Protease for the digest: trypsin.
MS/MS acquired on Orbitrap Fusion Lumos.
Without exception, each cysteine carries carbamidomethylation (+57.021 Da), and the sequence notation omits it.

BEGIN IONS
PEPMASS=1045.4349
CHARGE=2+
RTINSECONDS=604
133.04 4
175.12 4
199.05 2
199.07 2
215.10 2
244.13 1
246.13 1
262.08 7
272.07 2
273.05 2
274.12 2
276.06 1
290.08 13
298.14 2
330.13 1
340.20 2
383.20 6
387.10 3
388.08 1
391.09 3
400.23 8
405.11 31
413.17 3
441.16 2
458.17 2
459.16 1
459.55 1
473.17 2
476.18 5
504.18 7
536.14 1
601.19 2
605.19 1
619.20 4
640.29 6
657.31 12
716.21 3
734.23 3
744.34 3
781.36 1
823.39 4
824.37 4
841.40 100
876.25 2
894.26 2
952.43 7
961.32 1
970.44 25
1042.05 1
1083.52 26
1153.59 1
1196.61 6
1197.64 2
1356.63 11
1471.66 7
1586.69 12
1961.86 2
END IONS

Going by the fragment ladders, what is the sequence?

The precursor appears at m/z 1045.4349 with charge 2+; its neutral mass is 2088.855 Da.

Series: y; read from: C-terminus; start: water plus a proton (19.018):
y1 175.12: +156.10 = R
y3 400.23: +225.11 = a mass that would fit P + Q
y5 657.31: +257.08 = a mass that would fit C(+57.02) + P
y6 744.34: +87.03 = S
y7 841.40: +97.06 = P
y8 970.44: +129.04 = E
y9 1083.52: +113.08 = L/I
y10 1196.61: +113.09 = L/I
y11 1356.63: +160.02 = C(+57.02)
y12 1471.66: +115.03 = D
y13 1586.69: +115.03 = D
Subtract the last y ion from the whole peptide (MH+): 503.17 = residues left unassigned

With a proton (1.007) as the starting point, the b ladder from the N-terminus reads:
b2 290.08: +289.07 = a mass that would fit C(+57.02) + E
b3 405.11: +115.03 = D
b4 504.18: +99.07 = V
b5 619.20: +115.02 = D
b6 734.23: +115.03 = D
b7 894.26: +160.03 = C(+57.02)

What the steps support is [gap 289.07]DVDDCLLEPS[gap 257.08][gap 225.11]R; they leave the rest open. Leu and Ile weigh the same, so both are written L.

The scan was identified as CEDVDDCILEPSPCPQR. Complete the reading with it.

289.07 = C(+57.02)E (calculated 289.073)
257.08 = PC(+57.02) (calculated 257.083)
225.11 = PQ (calculated 225.111)
The peptide's calculated mass is 2088.855 Da.

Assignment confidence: almost certain, 99%
Ions assigned: a1 = 133.04, y1 = 175.12, int(DV) = 215.10, int(CI-CO) = 246.13, a2 = 262.08, b2-H2O = 272.07, int(CI) = 274.12, int(DC) = 276.06, b2 = 290.08, y3-NH3 = 383.20, b3-H2O = 387.10, int(DDC) = 391.09, y3 = 400.23, b3 = 405.11, a4 = 476.18, b4 = 504.18, b5-H2O = 601.19, b5 = 619.20, y5-NH3 = 640.29, y5 = 657.31, b6-H2O = 716.21, b6 = 734.23, y6 = 744.34, y7-H2O = 823.39, y7-NH3 = 824.37, y7 = 841.40, b7-H2O = 876.25, b7 = 894.26, y8-H2O = 952.43, y8 = 970.44, y9 = 1083.52, y10 = 1196.61, y11 = 1356.63, y12 = 1471.66, y13 = 1586.69